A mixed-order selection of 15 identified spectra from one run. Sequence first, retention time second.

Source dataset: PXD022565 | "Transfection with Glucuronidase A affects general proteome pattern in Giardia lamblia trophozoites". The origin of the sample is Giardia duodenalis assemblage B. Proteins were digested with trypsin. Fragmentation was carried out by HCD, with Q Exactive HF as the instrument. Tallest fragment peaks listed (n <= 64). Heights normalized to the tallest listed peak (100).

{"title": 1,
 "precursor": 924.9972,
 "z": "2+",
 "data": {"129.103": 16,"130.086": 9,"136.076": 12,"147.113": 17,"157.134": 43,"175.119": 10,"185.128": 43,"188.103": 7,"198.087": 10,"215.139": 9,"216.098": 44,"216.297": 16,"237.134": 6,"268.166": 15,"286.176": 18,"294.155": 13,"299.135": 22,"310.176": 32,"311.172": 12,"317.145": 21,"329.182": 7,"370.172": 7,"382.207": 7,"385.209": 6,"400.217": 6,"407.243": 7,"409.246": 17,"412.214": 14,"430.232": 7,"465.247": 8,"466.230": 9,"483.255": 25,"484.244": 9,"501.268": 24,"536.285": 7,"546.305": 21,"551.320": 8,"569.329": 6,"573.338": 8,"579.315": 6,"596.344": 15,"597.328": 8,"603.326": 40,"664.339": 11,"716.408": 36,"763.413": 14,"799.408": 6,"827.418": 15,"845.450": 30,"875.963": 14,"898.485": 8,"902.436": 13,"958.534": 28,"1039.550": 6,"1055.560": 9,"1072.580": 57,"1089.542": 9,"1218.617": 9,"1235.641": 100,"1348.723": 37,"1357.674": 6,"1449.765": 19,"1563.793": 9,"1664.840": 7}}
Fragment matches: 129.103: y1-H2O, 130.086: y1-NH3, 136.076: imm Y, 147.113: y1, 157.134: a2, 185.128: b2, 188.103: internal TN-CO, 198.087: internal TN-H2O, 215.139: internal LT, 216.098: internal TN, 237.134: internal HV, 268.166: b3-H2O, 286.176: b3, 294.155: internal GHV, 299.135: internal TNT-H2O, 310.176: y2, 311.172: internal LTN-H2O, 317.145: internal TNT, 329.182: internal LTN, 382.207: b4-H2O, 400.217: b4, 407.243: internal LGHV, 409.246: y3, 430.232: internal LTNT, 483.255: b5-H2O, 484.244: b5-NH3, 501.268: b5, 546.305: y4, 596.344: b6-H2O, 597.328: b6-NH3, 603.326: y5, 716.408: y6, 845.450: y7, 958.534: y8, 1055.560: y9-NH3, 1072.580: y9, 1218.617: y10-NH3, 1235.641: y10, 1348.723: y11, 1449.765: y12
Proposed peptide: ALTNTLYNLELGHVYK - 0.99
Retention time: 43.6 min

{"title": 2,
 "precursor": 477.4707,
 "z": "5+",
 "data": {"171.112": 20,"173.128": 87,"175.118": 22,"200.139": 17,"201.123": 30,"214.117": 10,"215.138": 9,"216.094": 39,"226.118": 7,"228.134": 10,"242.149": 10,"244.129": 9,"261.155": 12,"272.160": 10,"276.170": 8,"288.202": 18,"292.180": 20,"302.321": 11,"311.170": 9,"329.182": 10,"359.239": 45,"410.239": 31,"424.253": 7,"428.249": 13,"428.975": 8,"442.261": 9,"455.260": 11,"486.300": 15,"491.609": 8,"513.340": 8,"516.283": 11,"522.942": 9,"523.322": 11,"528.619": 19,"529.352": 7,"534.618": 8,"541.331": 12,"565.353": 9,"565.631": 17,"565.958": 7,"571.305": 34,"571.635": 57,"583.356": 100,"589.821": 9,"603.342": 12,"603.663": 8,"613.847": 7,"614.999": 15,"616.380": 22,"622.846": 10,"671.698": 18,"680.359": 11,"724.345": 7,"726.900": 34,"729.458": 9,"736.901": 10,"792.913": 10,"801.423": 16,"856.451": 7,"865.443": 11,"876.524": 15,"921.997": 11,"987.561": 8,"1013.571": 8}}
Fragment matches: 171.112: internal VA, 173.128: a2, 201.123: b2, 228.134: internal AVG, 242.149: internal IQ, 244.129: y3-NH3, 261.155: y3, 272.160: b3, 276.170: internal FK, 292.180: y6^2+, 410.239: b5-H2O, 428.249: b5, 486.300: y5, 491.609: y13^3+, 513.340: a6, 523.322: b6-H2O, 534.618: y14^3+, 541.331: b6, 583.356: y6, 613.847: y11-H2O^2+, 614.999: y16^3+, 622.846: y11^2+, 671.698: y18^3+, 680.359: y12^2+, 736.901: y13^2+, 792.913: y14-NH3^2+, 801.423: y14^2+, 856.451: y15-H2O^2+, 865.443: y15^2+, 921.997: y16^2+, 987.561: y9
Proposed peptide: TVAVGIIQEIDKEEFKPPKGGK - 0.99
Retention time: 41.8 min

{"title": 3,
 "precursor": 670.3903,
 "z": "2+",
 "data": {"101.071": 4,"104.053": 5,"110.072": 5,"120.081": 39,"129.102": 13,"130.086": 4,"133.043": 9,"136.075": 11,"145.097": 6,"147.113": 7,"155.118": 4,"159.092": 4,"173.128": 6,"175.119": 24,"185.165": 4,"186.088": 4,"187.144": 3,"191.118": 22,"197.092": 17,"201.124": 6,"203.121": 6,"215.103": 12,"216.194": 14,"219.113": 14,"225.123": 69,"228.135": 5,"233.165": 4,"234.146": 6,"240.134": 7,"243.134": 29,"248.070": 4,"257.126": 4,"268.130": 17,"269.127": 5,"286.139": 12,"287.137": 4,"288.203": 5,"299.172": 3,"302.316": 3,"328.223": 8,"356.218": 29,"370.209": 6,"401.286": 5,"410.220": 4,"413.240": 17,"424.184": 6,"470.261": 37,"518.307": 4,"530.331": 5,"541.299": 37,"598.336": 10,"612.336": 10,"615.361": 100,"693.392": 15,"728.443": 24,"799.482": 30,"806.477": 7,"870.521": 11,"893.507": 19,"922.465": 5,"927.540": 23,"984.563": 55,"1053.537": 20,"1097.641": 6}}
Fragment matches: 120.081: imm F, 175.119: y1, 186.088: internal GGA, 225.123: b2-H2O, 228.135: internal LGG, 243.134: b2, 257.126: internal GGAA, 299.172: internal LGGA, 328.223: a3, 356.218: b3, 413.240: b4, 470.261: b5, 518.307: y4, 541.299: b6, 598.336: y5-NH3, 612.336: b7, 615.361: y5, 728.443: y6, 799.482: y7, 870.521: y8, 927.540: y9, 984.563: y10, 1097.641: y11
Proposed peptide: (ac)-TVLGGAALPPFVR - 0.99
Retention time: 55.6 min

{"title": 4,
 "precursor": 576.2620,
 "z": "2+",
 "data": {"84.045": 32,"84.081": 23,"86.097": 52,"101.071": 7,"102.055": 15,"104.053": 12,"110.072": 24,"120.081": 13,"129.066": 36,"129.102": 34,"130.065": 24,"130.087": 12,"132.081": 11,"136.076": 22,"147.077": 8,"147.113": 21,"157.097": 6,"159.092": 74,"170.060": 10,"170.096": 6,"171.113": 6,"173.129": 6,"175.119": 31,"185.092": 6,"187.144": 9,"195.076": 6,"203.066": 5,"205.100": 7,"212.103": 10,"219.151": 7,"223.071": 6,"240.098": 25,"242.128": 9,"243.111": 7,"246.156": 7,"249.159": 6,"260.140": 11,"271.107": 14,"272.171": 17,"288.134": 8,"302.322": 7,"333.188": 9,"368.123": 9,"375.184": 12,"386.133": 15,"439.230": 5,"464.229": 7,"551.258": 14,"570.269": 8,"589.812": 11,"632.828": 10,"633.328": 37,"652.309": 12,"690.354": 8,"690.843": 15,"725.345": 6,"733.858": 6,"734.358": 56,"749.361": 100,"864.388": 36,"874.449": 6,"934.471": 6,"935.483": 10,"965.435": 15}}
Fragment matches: 104.053: imm M, 159.092: imm W, 175.119: y1, 246.156: y2, 260.140: a2, 288.134: b2, 333.188: y3, 375.184: y7^2+, 464.229: y4, 551.258: y5, 652.309: y6, 749.361: y7, 864.388: y8, 965.435: y9
Proposed peptide: WTDPTSMSAR - 0.99
Retention time: 24.9 min

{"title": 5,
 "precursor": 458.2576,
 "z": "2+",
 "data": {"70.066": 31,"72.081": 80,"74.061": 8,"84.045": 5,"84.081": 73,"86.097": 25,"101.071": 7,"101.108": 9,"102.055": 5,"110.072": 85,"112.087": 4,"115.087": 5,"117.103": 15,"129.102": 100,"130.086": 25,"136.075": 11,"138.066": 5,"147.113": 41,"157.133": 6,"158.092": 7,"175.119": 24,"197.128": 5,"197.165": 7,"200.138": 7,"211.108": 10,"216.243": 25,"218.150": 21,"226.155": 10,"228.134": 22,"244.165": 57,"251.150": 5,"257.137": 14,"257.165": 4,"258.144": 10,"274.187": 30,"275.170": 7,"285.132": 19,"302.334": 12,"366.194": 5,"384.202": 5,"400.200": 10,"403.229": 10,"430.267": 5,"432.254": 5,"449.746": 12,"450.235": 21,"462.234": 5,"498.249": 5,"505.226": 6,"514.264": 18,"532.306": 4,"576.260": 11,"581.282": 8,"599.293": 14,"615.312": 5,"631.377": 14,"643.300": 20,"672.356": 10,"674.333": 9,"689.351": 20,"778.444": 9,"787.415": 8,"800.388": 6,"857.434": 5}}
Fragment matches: 72.081: imm V, 74.061: imm T, 84.081: imm K-NH3, 101.108: imm K, 110.072: imm H, 129.102: y1-H2O, 130.086: y1-NH3, 147.113: y1, 200.138: y2-H2O, 218.150: y2, 257.137: a2, 258.144: y5-NH3^2+, 285.132: b2, 366.194: b3-H2O, 384.202: b3, 449.746: precursor-NH3^2+, 462.234: internal FVNT, 498.249: b4, 532.306: y5, 581.282: b5-H2O, 599.293: b5, 631.377: y6, 778.444: y7
Proposed peptide: HFVNTVAK - 0.99
Retention time: 14.6 min

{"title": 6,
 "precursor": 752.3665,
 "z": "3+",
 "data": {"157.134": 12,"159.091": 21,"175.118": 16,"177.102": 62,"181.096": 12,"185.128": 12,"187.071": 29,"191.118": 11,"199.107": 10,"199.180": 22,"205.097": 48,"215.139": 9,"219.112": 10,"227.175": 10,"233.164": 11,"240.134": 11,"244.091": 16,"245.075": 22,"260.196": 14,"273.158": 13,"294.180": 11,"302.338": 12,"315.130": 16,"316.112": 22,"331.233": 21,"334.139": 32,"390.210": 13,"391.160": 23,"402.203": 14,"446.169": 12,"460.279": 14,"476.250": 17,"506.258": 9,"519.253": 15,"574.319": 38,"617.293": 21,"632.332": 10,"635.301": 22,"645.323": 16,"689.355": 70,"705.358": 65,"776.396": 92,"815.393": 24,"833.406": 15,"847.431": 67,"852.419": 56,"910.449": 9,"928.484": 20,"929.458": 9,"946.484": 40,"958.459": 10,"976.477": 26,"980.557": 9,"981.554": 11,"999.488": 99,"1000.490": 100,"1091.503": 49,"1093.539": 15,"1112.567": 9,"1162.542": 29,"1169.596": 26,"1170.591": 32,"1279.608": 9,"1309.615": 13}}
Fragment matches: 157.134: internal AL-CO, 181.096: internal PT-H2O, 185.128: internal AL, 187.071: internal AD, 191.118: internal FA-CO, 199.107: internal PT, 215.139: internal TL, 219.112: internal FA, 240.134: b2-H2O, 244.091: internal NE, 245.075: internal DE, 260.196: y2, 315.130: internal NEA, 316.112: internal ADE, 331.233: y3, 334.139: internal FAD, 446.169: internal AMNE, 460.279: y4, 506.258: internal KVDY, 574.319: y5, 617.293: b5-H2O, 635.301: b5, 645.323: internal PTLFAD, 705.358: y6, 776.396: y7, 815.393: b7-H2O, 833.406: b7, 847.431: y8, 928.484: b8-H2O, 929.458: b8-NH3, 946.484: b8, 958.459: y9-H2O, 976.477: y9, 999.488: y18^2+, 1091.503: y10, 1162.542: y11, 1279.608: b11, 1309.615: y12
Proposed peptide: EKVDYPTLFADEAAMNEALK - 0.99
Retention time: 47.6 min

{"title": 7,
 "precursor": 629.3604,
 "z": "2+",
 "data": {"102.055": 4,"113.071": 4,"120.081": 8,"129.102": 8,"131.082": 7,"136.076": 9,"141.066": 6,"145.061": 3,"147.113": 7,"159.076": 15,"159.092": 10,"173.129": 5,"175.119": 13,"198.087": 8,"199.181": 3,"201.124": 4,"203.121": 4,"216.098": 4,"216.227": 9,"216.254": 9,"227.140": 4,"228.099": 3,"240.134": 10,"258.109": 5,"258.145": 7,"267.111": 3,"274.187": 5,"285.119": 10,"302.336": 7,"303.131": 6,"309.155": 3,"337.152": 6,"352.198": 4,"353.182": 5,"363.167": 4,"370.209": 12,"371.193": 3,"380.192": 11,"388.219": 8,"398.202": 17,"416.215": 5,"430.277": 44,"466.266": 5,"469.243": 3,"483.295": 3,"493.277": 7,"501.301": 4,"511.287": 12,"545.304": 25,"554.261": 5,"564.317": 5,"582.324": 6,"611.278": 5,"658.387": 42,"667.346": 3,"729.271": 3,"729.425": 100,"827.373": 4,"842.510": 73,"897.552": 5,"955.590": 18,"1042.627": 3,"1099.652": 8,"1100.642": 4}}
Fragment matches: 131.082: a2, 141.066: b2-H2O, 145.061: internal GS, 159.076: b2, 173.129: internal SL-CO, 175.119: y1, 198.087: b3-H2O, 201.124: internal SL, 216.098: b3, 240.134: internal GSL-H2O, 258.145: internal GSL, 274.187: y2, 285.119: b4-H2O, 303.131: b4, 371.193: internal DGVV, 388.219: a5, 398.202: b5-H2O, 416.215: b5, 430.277: y4, 511.287: b6-H2O, 545.304: y5, 582.324: b7-H2O, 658.387: y6, 729.425: y7, 842.510: y8, 955.590: y9, 1042.627: y10, 1099.652: y11
Proposed peptide: GTGSLLALDGVVR - 0.99
Retention time: 42.3 min

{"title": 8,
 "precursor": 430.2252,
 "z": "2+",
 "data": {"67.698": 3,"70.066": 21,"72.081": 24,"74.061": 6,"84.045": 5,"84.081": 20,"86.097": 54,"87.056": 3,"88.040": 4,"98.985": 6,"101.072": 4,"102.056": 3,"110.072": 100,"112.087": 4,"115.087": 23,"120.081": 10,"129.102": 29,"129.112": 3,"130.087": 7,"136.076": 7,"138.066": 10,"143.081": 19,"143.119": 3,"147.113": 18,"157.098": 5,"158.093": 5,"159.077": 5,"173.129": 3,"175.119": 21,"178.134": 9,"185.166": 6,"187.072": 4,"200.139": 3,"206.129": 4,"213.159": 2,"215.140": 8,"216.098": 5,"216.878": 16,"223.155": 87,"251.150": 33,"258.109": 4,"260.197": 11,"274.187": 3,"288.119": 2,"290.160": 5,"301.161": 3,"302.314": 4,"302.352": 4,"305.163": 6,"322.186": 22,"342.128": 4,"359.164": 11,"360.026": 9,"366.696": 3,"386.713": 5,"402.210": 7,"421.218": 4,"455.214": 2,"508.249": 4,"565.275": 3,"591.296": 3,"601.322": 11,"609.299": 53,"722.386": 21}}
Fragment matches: 74.061: imm T, 84.045: imm E-H2O, 86.097: imm L/I, 102.056: imm E, 110.072: imm H, 112.087: imm R-NH3, 120.081: imm F, 129.112: imm R, 158.093: y1-NH3, 159.077: internal TG, 175.119: y1, 187.072: internal GE, 215.140: internal IT, 223.155: a2, 251.150: b2, 288.119: internal TGE, 305.163: y2-NH3, 322.186: y2, 421.218: precursor-H2O^2+, 508.249: y4, 609.299: y5, 722.386: y6
Proposed peptide: HITGEFR - 0.99
Retention time: 15.5 min

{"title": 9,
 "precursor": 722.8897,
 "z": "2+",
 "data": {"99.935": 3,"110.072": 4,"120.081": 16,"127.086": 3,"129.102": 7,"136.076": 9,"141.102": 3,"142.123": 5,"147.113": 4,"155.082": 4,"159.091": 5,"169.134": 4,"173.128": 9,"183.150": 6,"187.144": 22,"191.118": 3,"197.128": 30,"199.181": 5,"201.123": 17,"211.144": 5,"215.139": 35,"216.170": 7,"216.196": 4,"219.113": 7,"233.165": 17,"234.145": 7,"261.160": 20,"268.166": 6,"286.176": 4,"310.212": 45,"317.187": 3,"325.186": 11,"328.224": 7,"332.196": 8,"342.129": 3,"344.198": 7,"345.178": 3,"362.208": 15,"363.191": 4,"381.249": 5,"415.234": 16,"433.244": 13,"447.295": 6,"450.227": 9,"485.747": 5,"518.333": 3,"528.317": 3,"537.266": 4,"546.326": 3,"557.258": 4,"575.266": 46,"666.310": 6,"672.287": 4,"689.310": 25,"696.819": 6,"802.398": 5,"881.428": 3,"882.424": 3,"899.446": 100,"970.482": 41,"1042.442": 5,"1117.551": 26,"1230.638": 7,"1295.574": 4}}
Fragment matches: 120.081: imm F, 129.102: y1-H2O, 147.113: y1, 183.150: internal PI-CO, 187.144: a2, 191.118: internal FA-CO, 197.128: b2-H2O, 211.144: internal PI, 215.139: b2, 219.113: internal FA, 233.165: internal LF-CO, 234.145: y2, 261.160: internal LF, 310.212: b3-H2O, 325.186: internal PIN, 328.224: b3, 332.196: internal LFA, 342.129: internal PDE, 344.198: internal TLF-H2O, 345.178: y3-H2O, 362.208: internal TLF, 363.191: y3, 433.244: internal TLFA, 450.227: y8^2+, 485.747: y9^2+, 518.333: a5, 528.317: b5-H2O, 537.266: internal PINPD, 546.326: b5, 557.258: y5-H2O, 575.266: y5, 666.310: internal PINPDE, 672.287: y6-NH3, 689.310: y6, 802.398: y7, 881.428: y8-H2O, 882.424: y8-NH3, 899.446: y8, 970.482: y9, 1117.551: y10, 1230.638: y11
Proposed peptide: LTLFAPINPDESK - 0.99
Retention time: 43.2 min

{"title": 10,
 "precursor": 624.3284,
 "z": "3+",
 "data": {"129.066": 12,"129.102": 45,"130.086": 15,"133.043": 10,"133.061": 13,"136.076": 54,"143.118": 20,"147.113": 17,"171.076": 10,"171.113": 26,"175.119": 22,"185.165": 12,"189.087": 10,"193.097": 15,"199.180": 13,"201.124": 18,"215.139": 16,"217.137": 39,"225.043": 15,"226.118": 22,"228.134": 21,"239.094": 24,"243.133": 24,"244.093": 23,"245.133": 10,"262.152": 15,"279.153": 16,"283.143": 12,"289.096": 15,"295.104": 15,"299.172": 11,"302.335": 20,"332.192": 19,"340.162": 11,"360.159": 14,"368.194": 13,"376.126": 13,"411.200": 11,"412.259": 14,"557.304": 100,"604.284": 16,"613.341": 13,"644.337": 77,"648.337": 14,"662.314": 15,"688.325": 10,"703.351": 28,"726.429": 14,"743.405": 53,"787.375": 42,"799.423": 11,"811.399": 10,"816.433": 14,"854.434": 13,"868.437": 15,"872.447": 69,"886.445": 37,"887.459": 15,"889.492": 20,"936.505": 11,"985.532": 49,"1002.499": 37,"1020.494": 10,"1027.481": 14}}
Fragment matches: 129.066: internal AG, 129.102: y1-H2O, 130.086: y1-NH3, 133.043: imm C(cam), 143.118: a2, 147.113: y1, 171.113: b2, 201.124: y2-NH3, 215.139: internal IE-CO, 226.118: internal PQ, 228.134: b3, 243.133: internal IE, 279.153: y5^2+, 289.096: internal C(cam)Q, 299.172: b4, 332.192: y3, 340.162: internal PQN, 376.126: internal SC(cam)Q, 411.200: internal PQNA, 412.259: b5, 557.304: y5, 644.337: y6, 743.405: y7, 787.375: b8, 854.434: y8-H2O, 868.437: b9-H2O, 872.447: y8, 886.445: b9, 985.532: y9
Proposed peptide: VAGALSC(cam)QVIEVSPQNAK - 0.99
Retention time: 34.2 min

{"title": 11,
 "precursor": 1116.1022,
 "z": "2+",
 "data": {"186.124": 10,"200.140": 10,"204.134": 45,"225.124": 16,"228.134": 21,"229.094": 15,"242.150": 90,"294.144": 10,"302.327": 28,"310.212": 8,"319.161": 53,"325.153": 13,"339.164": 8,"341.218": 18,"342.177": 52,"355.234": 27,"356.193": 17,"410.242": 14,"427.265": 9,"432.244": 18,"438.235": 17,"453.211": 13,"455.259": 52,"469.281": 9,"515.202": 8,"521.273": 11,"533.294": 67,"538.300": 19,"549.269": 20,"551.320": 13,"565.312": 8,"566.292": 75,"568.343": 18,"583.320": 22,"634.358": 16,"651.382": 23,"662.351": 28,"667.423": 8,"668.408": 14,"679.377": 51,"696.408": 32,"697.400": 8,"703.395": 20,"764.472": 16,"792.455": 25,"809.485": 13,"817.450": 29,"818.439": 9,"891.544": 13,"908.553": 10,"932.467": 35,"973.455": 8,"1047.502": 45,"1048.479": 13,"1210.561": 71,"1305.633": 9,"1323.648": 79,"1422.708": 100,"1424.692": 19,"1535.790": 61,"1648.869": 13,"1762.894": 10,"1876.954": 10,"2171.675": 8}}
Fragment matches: 186.124: y2-H2O, 200.140: internal LN-CO, 204.134: y2, 225.124: b2-NH3, 228.134: internal LN, 229.094: internal NN, 242.150: b2, 319.161: y3, 341.218: internal NLI, 342.177: internal LNN, 355.234: b3, 356.193: internal QLN, 432.244: y4, 455.259: internal LNNL, 469.281: b4, 533.294: y5, 565.312: b5-H2O, 566.292: b5-NH3, 583.320: b5, 668.408: a6, 679.377: b6-NH3, 696.408: b6, 703.395: y7, 792.455: b7-NH3, 809.485: b7, 817.450: y8, 891.544: b8-NH3, 908.553: b8, 932.467: y9, 1047.502: y10, 1210.561: y11, 1305.633: y12-H2O, 1323.648: y12, 1422.708: y13, 1535.790: y14, 1648.869: y15, 1762.894: y16, 1876.954: y17
Proposed peptide: LQLNNLIVLYDDNGITIDGK - 0.99
Retention time: 56.3 min

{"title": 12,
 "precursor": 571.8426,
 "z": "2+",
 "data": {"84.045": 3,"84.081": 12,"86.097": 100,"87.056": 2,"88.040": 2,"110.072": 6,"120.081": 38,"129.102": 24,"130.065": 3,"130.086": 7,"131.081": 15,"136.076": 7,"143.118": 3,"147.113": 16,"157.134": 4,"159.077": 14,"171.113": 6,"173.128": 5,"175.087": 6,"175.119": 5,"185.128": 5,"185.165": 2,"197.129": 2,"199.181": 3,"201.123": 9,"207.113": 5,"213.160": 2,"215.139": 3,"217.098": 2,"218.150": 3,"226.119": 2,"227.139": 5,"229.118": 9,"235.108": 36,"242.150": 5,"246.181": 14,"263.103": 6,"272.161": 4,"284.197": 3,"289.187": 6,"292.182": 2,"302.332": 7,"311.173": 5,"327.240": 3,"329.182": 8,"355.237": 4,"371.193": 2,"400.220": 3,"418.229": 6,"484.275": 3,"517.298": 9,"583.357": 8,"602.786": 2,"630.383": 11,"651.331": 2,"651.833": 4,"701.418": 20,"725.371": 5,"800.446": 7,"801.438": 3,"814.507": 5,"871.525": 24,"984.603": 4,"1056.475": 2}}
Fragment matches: 84.045: imm E-H2O, 84.081: imm K-NH3, 86.097: imm L/I, 129.102: y1-H2O, 130.086: y1-NH3, 131.081: a2, 143.118: internal IG-CO, 147.113: y1, 157.134: internal AI-CO, 159.077: b2, 171.113: internal IG, 185.128: internal AI, 185.165: internal IV-CO, 201.123: y2-NH3, 213.160: internal IV, 218.150: y2, 229.118: internal VE, 242.150: internal AIG, 272.161: b3, 284.197: internal IGL, 289.187: y3, 311.173: b4-H2O, 329.182: b4, 355.237: internal AIGL, 371.193: internal VEAA, 400.220: y4-H2O, 418.229: y4, 517.298: y5, 630.383: y6, 701.418: y7, 814.507: y8, 871.525: y9, 984.603: y10
Proposed peptide: SAIGLAIVEAAK - 0.99
Retention time: 41.5 min

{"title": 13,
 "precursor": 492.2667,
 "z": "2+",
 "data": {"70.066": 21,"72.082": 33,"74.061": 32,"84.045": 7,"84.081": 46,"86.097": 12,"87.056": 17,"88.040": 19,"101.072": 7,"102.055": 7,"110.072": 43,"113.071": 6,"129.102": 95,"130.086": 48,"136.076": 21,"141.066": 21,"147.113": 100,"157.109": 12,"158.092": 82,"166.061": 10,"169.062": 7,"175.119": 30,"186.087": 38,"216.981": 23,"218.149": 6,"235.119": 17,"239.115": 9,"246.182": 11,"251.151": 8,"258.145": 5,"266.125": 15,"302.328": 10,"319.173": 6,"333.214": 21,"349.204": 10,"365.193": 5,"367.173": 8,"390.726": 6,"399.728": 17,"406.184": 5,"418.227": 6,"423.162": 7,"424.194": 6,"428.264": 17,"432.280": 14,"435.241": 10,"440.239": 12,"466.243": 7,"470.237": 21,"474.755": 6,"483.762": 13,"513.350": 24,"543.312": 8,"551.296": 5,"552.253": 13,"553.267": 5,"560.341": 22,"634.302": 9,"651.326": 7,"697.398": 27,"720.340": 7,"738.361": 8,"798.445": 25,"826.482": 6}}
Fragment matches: 72.082: imm V, 74.061: imm T, 84.045: imm Q-NH3, 84.081: imm K-NH3, 87.056: a1, 101.072: imm Q, 110.072: imm H, 129.102: y1-H2O, 130.086: y1-NH3, 147.113: y1, 158.092: a2, 169.062: b2-NH3, 186.087: b2, 239.115: internal TH, 246.182: y2, 266.125: internal HQ, 333.214: y3, 349.204: y6^2+, 365.193: internal HQV, 367.173: internal THQ, 390.726: y7-H2O^2+, 399.728: y7^2+, 406.184: b4-H2O, 424.194: b4, 432.280: y4, 435.241: y8^2+, 466.243: internal THQV, 543.312: y5-NH3, 552.253: b5, 560.341: y5, 634.302: b6-NH3, 651.326: b6, 697.398: y6, 720.340: b7-H2O, 738.361: b7, 798.445: y7
Proposed peptide: NATHQVSVK - 0.99
Retention time: 11.8 min

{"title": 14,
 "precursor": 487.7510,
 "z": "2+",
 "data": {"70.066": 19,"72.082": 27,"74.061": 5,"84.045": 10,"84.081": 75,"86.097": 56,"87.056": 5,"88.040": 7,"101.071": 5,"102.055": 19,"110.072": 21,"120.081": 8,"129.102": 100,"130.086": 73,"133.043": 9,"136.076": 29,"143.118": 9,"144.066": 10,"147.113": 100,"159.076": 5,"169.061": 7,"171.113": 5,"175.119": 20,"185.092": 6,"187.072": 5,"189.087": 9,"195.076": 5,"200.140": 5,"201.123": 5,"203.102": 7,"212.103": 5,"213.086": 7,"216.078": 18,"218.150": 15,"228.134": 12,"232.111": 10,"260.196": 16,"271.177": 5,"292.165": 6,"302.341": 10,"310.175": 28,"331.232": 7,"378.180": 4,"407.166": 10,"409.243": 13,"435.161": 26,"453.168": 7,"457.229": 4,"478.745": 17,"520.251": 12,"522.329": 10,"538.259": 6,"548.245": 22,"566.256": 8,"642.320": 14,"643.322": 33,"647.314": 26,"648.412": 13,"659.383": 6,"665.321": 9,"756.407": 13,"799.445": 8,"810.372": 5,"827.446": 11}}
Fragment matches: 72.082: imm V, 84.045: imm E-H2O, 84.081: imm K-NH3, 86.097: imm L/I, 102.055: a1, 110.072: imm H, 129.102: y1-H2O, 130.086: y1-NH3, 136.076: imm Y, 147.113: y1, 159.076: a2, 169.061: b2-H2O, 187.072: b2, 292.165: y2-H2O, 310.175: y2, 409.243: y3, 435.161: b4-H2O, 453.168: b4, 478.745: precursor-H2O^2+, 522.329: y4, 538.259: a5, 548.245: b5-H2O, 566.256: b5, 647.314: b6-H2O, 659.383: y5, 665.321: b6, 810.372: b7-H2O, 827.446: y7-H2O
Proposed peptide: EGEHIVYK - 0.99
Retention time: 14.9 min

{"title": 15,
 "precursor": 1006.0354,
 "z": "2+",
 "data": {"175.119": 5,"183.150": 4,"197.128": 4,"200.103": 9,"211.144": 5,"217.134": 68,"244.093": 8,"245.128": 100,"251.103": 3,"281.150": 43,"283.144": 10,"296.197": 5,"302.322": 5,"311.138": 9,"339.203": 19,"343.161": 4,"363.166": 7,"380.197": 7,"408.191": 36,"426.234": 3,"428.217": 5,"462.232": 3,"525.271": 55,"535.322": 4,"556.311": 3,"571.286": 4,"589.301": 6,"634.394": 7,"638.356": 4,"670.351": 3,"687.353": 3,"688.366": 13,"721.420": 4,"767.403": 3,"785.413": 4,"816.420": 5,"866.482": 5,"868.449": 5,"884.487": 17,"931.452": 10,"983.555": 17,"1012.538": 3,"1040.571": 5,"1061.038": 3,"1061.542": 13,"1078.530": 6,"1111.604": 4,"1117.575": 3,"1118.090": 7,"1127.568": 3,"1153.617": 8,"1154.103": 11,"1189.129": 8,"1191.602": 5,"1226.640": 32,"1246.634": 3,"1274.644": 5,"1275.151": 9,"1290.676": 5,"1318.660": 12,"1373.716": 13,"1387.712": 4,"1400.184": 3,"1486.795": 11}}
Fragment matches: 197.128: b2, 244.093: internal GAD, 281.150: y2, 296.197: b3, 339.203: internal PLQ, 343.161: internal VGAD, 408.191: internal PFY, 426.234: internal PLQS, 428.217: y3, 525.271: y4, 535.322: internal PVPLQ, 589.301: internal PLQSY, 634.394: b6, 638.356: y5, 688.366: internal PLQSYV, 721.420: b7, 866.482: b8-H2O, 884.487: b8, 983.555: b9, 1040.571: b10, 1111.604: b11, 1127.568: y10, 1226.640: b12, 1373.716: b13, 1486.795: b14
Proposed peptide: VPVPLQSYVGADFLPFYV - 0.99
Retention time: 68.1 min